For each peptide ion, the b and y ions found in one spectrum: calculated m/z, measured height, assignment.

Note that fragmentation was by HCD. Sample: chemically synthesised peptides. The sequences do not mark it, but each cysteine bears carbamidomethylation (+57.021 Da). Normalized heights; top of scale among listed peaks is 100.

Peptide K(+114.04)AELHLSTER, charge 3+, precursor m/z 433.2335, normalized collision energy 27
175.119:13% "y(1)"
303.166:6% "y(5)++"
304.162:2% "y(2)"
314.182:3% "b(2)"
347.188:20% "b(5)++"
371.696:24% "y(6)++"
403.730:3% "b(6)++"
405.209:15% "y(3)"
428.238:27% "y(7)++"
443.225:7% "b(3)"
447.246:2% "b(7)++"
492.241:100% "y(4)"
492.759:33% "y(8)++"
528.278:85% "y(9)++"
556.309:11% "b(4)"
562.291:3% "b(9)++"
605.325:80% "y(5)"
693.368:12% "b(5)"
742.384:19% "y(6)"
855.468:7% "y(7)"
984.511:5% "y(8)"
1055.548:5% "y(9)"

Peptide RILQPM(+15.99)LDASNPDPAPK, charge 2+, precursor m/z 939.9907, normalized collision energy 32
147.113:7% "y(1)"
244.166:100% "y(2)"
315.203:6% "y(3)"
383.277:3% "b(3)"
412.255:81% "y(4)"
492.271:1% "b(8)++"
511.335:14% "b(4)"
527.789:2% "b(9)++"
624.335:7% "y(6)"
738.378:2% "y(7)"
755.423:1% "b(6)"
868.507:1% "b(7)"
896.447:5% "y(9)"
983.534:7% "b(8)"
1011.474:1% "y(10)"
1054.571:2% "b(9)"
1141.603:3% "b(10)"
1255.646:8% "b(11)"
1467.726:24% "b(13)"
1635.816:6% "b(15)"

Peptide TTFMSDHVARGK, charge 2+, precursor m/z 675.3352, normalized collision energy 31
147.113:9% "y(1)"
203.103:38% "b(2)"
204.134:6% "y(2)"
334.204:11% "y(6)++"
350.171:33% "b(3)"
360.235:11% "y(3)"
391.717:2% "y(7)++"
431.272:37% "y(4)"
435.233:16% "y(8)++"
500.753:34% "y(9)++"
530.341:29% "y(5)"
568.244:2% "b(5)"
573.772:9% "b(10)++"
574.287:100% "y(10)++"
602.282:6% "b(11)++"
624.811:33% "y(11)++"
683.271:7% "b(6)"
782.427:32% "y(7)"
820.329:10% "b(7)"
869.459:97% "y(8)"
919.398:9% "b(8)"
990.435:4% "b(9)"
1000.499:52% "y(9)"
1146.536:3% "b(10)"
1147.568:50% "y(10)"
1248.615:2% "y(11)"

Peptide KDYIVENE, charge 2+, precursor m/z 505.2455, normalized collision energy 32
148.060:80% "y(1)"
244.129:57% "b(2)"
262.103:77% "y(2)"
310.176:3% "b(5)++"
374.697:2% "b(6)++"
391.146:10% "y(3)"
407.193:28% "b(3)"
490.214:7% "y(4)"
520.277:100% "b(4)"
619.345:89% "b(5)"
748.388:36% "b(6)"
862.430:7% "b(7)"

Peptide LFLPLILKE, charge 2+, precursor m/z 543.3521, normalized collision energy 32
148.060:4% "y(1)"
261.160:100% "b(2)"
276.155:16% "y(2)"
356.734:28% "y(6)++"
374.244:5% "b(3)"
389.239:16% "y(3)"
413.276:7% "y(7)++"
471.297:3% "b(4)"
502.324:12% "y(4)"
584.381:4% "b(5)"
615.408:8% "y(5)"
697.465:3% "b(6)"
712.460:84% "y(6)"
825.544:40% "y(7)"
972.613:9% "y(8)"

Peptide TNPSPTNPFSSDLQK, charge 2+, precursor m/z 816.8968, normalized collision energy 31
147.113:11% "y(1)"
216.098:62% "b(2)"
275.171:5% "y(2)"
313.151:27% "b(3)"
388.255:11% "y(3)"
400.183:11% "b(4)"
461.237:7% "y(8)++"
497.235:13% "b(5)"
503.282:7% "y(4)"
518.259:5% "y(9)++"
590.314:11% "y(5)"
617.309:72% "y(11)++"
660.825:12% "y(12)++"
677.346:17% "y(6)"
709.352:44% "y(13)++"
712.326:2% "b(7)"
766.373:2% "y(14)++"
809.379:1% "b(8)"
824.415:9% "y(7)"
921.468:100% "y(8)"
1035.510:23% "y(9)"
1136.558:12% "y(10)"
1233.611:70% "y(11)"
1320.643:12% "y(12)"
1417.696:22% "y(13)"

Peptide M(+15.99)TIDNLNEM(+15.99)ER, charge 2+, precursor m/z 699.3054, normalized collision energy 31
175.119:28% "y(1)"
249.090:100% "b(2)"
304.162:14% "y(2)"
362.174:27% "b(3)"
451.197:17% "y(3)"
477.201:12% "b(4)"
580.240:14% "y(4)"
591.244:10% "b(5)"
694.282:57% "y(5)"
807.367:28% "y(6)"
921.409:36% "y(7)"
1036.436:70% "y(8)"
1149.521:40% "y(9)"

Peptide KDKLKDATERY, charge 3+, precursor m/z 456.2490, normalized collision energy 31
182.081:3% "y(1)"
244.129:20% "b(2)"
284.640:3% "y(4)++"
307.205:13% "b(5)++"
320.158:1% "y(5)++"
338.182:10% "y(2)"
364.719:12% "b(6)++"
372.224:3% "b(3)"
400.237:8% "b(7)++"
441.719:15% "y(7)++"
467.225:21% "y(3)"
485.308:19% "b(4)"
498.261:9% "y(8)++"
515.282:1% "b(9)++"
562.309:37% "y(9)++"
568.273:47% "y(4)"
613.403:3% "b(5)"
619.822:100% "y(10)++"
639.310:50% "y(5)"
754.337:54% "y(6)"
882.432:14% "y(7)"
995.516:9% "y(8)"

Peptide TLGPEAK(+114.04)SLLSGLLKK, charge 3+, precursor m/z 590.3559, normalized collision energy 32
147.113:3% "y(1)"
215.139:20% "b(2)"
272.160:4% "b(3)"
275.208:7% "y(2)"
323.218:2% "y(6)++"
379.760:2% "y(7)++"
388.292:4% "y(3)"
501.376:1% "y(4)"
558.397:8% "y(5)"
569.293:1% "b(6)"
600.887:3% "y(10)++"
636.406:8% "y(11)++"
645.429:25% "y(6)"
700.927:3% "y(12)++"
749.454:22% "y(13)++"
758.513:15% "y(7)"
777.964:100% "y(14)++"
811.431:1% "b(7)"
834.506:4% "y(15)++"
871.598:5% "y(8)"
898.463:1% "b(8)"
958.630:14% "y(9)"
1011.547:2% "b(9)"
1200.767:4% "y(10)"
1271.805:4% "y(11)"
1400.847:2% "y(12)"

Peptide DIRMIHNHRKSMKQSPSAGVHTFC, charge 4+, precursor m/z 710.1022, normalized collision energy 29
179.048:89% "y(1)"
326.117:33% "y(2)"
427.165:6% "y(3)"
488.221:39% "y(9)++"
549.961:17% "b(13)+++"
564.224:17% "y(4)"
587.307:28% "b(9)++"
592.647:39% "b(14)+++"
621.658:100% "b(15)+++"
629.344:17% "b(5)"
651.354:6% "b(10)++"
654.009:11% "b(16)+++"
706.698:6% "b(18)+++"
720.313:11% "y(6)"
725.706:6% "b(19)+++"
758.728:39% "b(20)+++"
766.403:6% "b(6)"
791.350:11% "y(7)"
804.415:33% "b(21)+++"
824.438:28% "b(13)++"
838.097:11% "b(22)+++"
878.383:22% "y(8)"
880.446:6% "b(7)"
887.120:6% "b(23)+++"
888.467:17% "b(14)++"
931.983:11% "b(15)++"
975.435:44% "y(9)"
1062.467:17% "y(10)"
1137.589:6% "b(20)++"

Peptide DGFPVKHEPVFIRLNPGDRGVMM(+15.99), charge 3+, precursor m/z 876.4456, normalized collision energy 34
166.053:13% "y(1)"
173.056:5% "b(2)"
297.094:6% "y(2)"
320.124:29% "b(3)"
417.177:24% "b(4)"
516.245:10% "b(5)"
609.285:14% "y(5)"
761.912:11% "b(13)++"
859.447:100% "y(15)++"
878.386:9% "y(8)"
910.442:15% "b(8)"
923.969:51% "y(16)++"
952.513:6% "b(17)++"
992.498:100% "y(17)++"
1056.546:32% "y(18)++"
1106.080:11% "y(19)++"
1154.606:27% "y(20)++"

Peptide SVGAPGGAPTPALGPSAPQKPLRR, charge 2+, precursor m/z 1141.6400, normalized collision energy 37
175.119:100% "y(1)"
187.108:24% "b(2)"
244.129:87% "b(3)"
315.166:22% "b(4)"
526.262:13% "b(7)"
541.357:17% "y(4)"
597.299:14% "b(8)"
660.399:6% "y(12)++"
669.452:11% "y(5)"
744.444:46% "y(14)++"
843.494:45% "y(16)++"
879.013:16% "y(17)++"
894.563:25% "y(7)"
907.523:17% "y(18)++"
976.534:37% "b(22)++"
984.560:86% "y(20)++"
1020.079:11% "y(21)++"
1048.590:13% "y(22)++"
1149.685:11% "y(10)"
1206.707:18% "y(11)"
1319.791:6% "y(12)"
1487.880:16% "y(14)"
1685.981:12% "y(16)"

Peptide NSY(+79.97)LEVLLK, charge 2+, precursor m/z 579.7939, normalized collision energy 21
147.113:33% "y(1)"
202.082:45% "b(2)"
260.197:24% "y(2)"
373.281:36% "y(3)"
445.112:22% "b(3)"
472.349:23% "y(4)"
522.772:100% "y(8)++"
558.196:12% "b(4)"
601.392:31% "y(5)"
687.239:12% "b(5)"
714.476:53% "y(6)"
786.307:14% "b(6)"
899.391:12% "b(7)"
957.506:84% "y(7)"
1012.475:12% "b(8)"
1044.538:11% "y(8)"